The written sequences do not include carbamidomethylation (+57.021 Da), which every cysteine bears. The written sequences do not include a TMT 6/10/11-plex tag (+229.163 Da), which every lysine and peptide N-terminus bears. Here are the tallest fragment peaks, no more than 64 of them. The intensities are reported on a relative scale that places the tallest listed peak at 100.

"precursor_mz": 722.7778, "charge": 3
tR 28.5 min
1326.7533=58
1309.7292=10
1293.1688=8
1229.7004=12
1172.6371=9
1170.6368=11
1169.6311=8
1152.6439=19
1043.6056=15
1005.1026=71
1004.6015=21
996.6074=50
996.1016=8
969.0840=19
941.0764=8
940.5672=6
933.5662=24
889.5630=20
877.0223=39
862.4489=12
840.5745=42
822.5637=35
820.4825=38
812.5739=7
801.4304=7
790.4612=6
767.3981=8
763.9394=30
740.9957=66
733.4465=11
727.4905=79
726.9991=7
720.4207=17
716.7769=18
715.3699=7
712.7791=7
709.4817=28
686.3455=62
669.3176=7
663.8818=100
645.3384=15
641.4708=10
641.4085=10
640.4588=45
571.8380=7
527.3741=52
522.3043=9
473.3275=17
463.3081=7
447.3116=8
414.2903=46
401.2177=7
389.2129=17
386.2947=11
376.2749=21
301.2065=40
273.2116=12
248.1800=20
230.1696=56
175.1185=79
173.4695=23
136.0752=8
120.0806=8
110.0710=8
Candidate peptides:
  AILLSLPSVKPAEVDR (very strong, 99%)
Modifications: only the fixed ones
Monoisotopic mass: 2165.3189 Da
Bond coverage: 12 of 15
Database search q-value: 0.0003
Organism: Chaetomium thermophilum
Precursor neutral mass: 2165.312 Da
Assignments: 663.88 y10²⁺ | 727.49 b5 | 175.12 y1 | 741.00 b10²⁺ | 686.35 y6 | 1326.75 y10 | 230.17 cleaved tag | 527.37 b3 | 996.61 b15²⁺ | 414.29 b2 | 640.46 b4 | 840.57 b6 | 301.21 b1 | 877.02 y14²⁺ | 820.48 y13²⁺ | 822.56 b6-H2O | 763.94 y12²⁺ | 709.48 b5-H2O | 933.57 y15²⁺ | 889.56 b13²⁺ | 716.78 p-H2O³⁺ | 389.21 y3 | 720.42 y11²⁺ | 1043.61 y7 | 1229.70 y9 | 273.21 a1 | 386.29 a2 | 1309.73 y10-NH3 | 522.30 y7²⁺ | 571.84 y8²⁺ | 812.57 a6 | 669.32 y6-NH3

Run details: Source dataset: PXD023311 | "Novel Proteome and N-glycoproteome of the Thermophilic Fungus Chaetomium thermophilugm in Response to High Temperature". The sample was taken from Thermochaetoides thermophila. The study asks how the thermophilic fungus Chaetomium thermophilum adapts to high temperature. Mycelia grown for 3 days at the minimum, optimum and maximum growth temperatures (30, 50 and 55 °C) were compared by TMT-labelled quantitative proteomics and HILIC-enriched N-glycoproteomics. Sample details: strain: CGMCC 3.17990; material: mycelium; medium: CCM medium; time: 3 days growth; temperature: 30, 50 and 55 °C mixed in one TMT set; fraction: 8. Protein digestion was performed with trypsin. Mass spectrometer Q Exactive Plus, fragmentation HCD.